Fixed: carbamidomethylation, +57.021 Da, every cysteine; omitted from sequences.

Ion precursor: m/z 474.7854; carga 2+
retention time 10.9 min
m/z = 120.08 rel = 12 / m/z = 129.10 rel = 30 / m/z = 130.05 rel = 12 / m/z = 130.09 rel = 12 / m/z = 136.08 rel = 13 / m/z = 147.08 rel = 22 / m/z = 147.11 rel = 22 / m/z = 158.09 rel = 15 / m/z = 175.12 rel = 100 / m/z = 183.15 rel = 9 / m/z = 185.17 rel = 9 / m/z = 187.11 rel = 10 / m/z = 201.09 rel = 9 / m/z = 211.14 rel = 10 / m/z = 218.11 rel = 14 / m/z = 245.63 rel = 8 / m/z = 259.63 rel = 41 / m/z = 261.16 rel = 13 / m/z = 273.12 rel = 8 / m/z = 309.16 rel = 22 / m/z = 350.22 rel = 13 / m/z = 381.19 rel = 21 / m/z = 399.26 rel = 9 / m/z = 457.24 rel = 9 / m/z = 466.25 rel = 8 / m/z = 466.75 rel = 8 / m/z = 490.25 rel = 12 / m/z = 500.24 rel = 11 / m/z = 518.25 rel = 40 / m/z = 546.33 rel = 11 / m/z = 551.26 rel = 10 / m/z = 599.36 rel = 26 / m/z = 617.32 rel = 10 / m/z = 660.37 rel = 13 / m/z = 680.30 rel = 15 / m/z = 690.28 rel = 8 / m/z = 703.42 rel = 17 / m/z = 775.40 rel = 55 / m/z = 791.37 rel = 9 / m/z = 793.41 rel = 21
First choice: VIHPGVAQK
Match probability: 90%
Formula: C43H73N13O11 | Theoretical neutral mass: 947.5553 Da | Mass error: +1.0 ppm | Share of listed intensity explained: 16% | Bond coverage: 2 of 8 | Observed mass: 947.556 Da
Assignments:
| m/z | ion |
|---|---|
| 147.11 | y1 |
| 599.36 | y6 |
| 350.22 | b3 |
| 129.10 | y1-H2O |
| 130.09 | y1-NH3 |
| 185.17 | a2 |

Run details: Organism(s): Moorella thermoacetica ATCC 39073. Conditions of this sample: strain: ATCC 39073. Protease used: trypsin. Acquisition details: instrument Orbitrap Fusion Lumos, fragmentation HCD.